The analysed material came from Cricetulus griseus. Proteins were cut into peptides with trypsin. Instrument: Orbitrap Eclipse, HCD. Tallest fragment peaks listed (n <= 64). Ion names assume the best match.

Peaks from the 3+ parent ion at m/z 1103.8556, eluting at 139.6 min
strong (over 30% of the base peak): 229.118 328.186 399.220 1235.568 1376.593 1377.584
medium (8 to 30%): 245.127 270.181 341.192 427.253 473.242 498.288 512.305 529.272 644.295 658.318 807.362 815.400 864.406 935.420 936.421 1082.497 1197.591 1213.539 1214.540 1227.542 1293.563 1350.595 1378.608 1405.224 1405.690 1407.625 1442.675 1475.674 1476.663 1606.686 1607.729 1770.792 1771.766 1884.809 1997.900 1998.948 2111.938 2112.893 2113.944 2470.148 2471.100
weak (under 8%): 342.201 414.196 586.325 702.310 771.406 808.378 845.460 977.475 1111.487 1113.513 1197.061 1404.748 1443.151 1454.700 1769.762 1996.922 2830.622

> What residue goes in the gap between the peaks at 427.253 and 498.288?
Here the gap is 71.035, a match for alanine (A) with its residue mass of 71.037.

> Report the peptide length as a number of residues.
The peptide has 28 residues.

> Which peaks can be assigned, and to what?
b2 229.118, internal PF 245.127, internal VVA 270.181, b3 328.186, y3 341.192, internal IDL 342.201, internal EVVA 399.220, internal AIND 414.196, b4 427.253, internal DPFI 473.242, b5 498.288, y5 529.272, internal PFIDL 586.325, y6 644.295, y7 807.362, y8 935.420, y9 1082.497, y18^2 1113.513, y10 1213.539, y10 isotope 1214.540, y20^2 1235.568, y11 1376.593, y12 1475.674, y13 1606.686, y14 1769.762, y15 1884.809, y16 1997.900, y17 2112.893, y20 2470.148

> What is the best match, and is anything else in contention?
#1 VEVVAINDPFIDLN(deam)YMVYMFQYDSTHGK (prob. 95%)